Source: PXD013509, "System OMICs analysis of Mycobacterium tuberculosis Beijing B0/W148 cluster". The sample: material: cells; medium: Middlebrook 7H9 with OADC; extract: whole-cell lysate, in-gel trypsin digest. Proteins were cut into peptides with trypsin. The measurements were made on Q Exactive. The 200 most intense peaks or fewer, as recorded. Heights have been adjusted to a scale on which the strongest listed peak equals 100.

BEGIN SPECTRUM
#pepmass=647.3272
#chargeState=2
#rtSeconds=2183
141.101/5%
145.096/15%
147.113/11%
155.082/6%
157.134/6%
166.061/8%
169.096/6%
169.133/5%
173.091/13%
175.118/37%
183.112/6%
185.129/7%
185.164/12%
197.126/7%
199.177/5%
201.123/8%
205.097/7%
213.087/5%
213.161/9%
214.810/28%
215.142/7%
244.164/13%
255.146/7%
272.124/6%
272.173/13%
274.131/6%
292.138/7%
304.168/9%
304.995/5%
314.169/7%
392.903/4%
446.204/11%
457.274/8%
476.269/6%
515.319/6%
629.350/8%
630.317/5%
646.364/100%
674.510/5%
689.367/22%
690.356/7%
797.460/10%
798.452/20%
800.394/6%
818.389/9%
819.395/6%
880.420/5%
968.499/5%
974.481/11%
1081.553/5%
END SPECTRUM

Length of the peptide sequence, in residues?
It contains 12 residues.

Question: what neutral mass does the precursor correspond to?
1292.640 Da, the result of (m/z minus 1.00728) times 2.

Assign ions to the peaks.
147.11 [y1 +K] | 244.16 [y2 +P] | 689.37 [y6] | 818.39 [y7 +E] | 974.48 [y9 +GV] | 173.09 [b2 +TA] | 800.39 [y7-18] | 155.08 [b2-18] | 145.10 [a2] | 819.40 [y7 isotope]

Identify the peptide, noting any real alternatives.
TAFGVEPYGQPK
Match confidence: 99%

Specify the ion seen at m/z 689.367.
The ion y6 gives the peak at m/z 689.367; it corresponds to the last 6 residues (PYGQPK), charge 1+.

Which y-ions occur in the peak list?
y1, y2, y6, y7 and y9.

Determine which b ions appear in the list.
b2.

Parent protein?
Haloalkane dehalogenase 3 (dhaA, P9WMR9), residues 2 to 13.